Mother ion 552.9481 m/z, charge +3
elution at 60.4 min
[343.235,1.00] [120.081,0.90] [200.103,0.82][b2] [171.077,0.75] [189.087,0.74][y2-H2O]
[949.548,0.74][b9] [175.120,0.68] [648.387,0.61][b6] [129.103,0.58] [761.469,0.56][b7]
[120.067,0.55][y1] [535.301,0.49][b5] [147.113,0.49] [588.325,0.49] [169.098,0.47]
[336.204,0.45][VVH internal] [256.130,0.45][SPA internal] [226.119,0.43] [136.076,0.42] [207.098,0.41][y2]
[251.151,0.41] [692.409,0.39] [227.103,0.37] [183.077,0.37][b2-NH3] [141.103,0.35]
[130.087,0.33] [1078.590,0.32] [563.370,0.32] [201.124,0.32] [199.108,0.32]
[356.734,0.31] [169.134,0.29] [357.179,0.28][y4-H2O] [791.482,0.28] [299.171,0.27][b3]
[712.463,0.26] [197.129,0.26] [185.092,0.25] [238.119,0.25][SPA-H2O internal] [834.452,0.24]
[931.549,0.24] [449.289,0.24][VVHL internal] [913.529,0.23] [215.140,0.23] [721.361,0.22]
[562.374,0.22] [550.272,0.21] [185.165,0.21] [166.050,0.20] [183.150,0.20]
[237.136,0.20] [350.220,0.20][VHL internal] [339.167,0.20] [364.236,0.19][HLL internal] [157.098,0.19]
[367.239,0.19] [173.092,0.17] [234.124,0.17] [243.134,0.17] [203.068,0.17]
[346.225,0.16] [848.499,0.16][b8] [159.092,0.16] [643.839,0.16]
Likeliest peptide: AQVVHLLSTMDSPAST
Confidence: near certain, 99%
Mass error: +2.2 ppm | Bonds covered: 9 of 15 | Organism: Homo sapiens | Neutral mass: 1655.822 Da

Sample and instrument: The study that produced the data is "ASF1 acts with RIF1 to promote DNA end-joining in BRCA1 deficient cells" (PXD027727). Sample origin: Homo sapiens. Recorded for this sample: strain: HEK293T; material: cells; genotype: SFB tag knock-in at endogenous RIF1 N-terminus; treatment: bait: SFB-RIF1; extract: soluble fraction, tandem affinity purification. Protease for the digest: trypsin. Spectra were acquired by HCD fragmentation; the instrument was Q Exactive HF.